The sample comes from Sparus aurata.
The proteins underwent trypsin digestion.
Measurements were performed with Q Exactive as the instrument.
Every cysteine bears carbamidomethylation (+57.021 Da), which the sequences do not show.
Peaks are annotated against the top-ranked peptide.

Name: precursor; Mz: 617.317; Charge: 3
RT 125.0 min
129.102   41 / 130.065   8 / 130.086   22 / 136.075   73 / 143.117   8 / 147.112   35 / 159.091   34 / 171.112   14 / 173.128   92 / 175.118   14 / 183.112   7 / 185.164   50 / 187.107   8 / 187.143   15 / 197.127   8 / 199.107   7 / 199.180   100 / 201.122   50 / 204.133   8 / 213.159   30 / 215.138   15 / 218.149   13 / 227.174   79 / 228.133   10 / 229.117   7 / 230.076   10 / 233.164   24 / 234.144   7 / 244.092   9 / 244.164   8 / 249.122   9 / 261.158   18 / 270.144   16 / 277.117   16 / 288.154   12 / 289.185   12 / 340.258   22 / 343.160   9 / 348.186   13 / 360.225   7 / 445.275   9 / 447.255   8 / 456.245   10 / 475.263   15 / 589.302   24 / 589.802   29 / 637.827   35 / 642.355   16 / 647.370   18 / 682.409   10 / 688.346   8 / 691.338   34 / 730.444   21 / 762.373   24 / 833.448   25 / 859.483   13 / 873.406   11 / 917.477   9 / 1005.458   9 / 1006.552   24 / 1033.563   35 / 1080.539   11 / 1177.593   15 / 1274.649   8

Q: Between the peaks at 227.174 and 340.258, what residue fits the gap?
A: A gap of 113.084 fits leucine or isoleucine (L/I), residue mass 113.084.

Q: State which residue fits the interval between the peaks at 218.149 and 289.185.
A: Here the gap is 71.036, a match for alanine (A) with its residue mass of 71.037.

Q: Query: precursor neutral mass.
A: Using (m/z − 1.00728) × 3, the mass is 1848.929 Da.

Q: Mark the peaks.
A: 199.180 (a2), 227.174 (b2), 136.075 (imm(Y)), 201.122 (y2-NH3), 129.102 (y1-H2O), 147.112 (y1), 691.338 (y6), 159.091 (imm(W)), 762.373 (y7), 340.258 (b3), 130.086 (y1-NH3), 475.263 (y4), 218.149 (y2), 289.185 (y3), 873.406 (y8-NH3), 456.245 (ILND internal), 682.409 (b6), 343.160 (LND internal), 1005.458 (y9)

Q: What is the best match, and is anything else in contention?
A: LIILNDYDQASEWAAK
Reliability: 99%
Next best: n/a
Probably co-isolated: TVSLWSLVNSK (2+), giving 234.144 (y2), 288.154 (b3), 348.186 (y3), 447.255 (y4), 647.370 (y6), 833.448 (y7), 1033.563 (y9)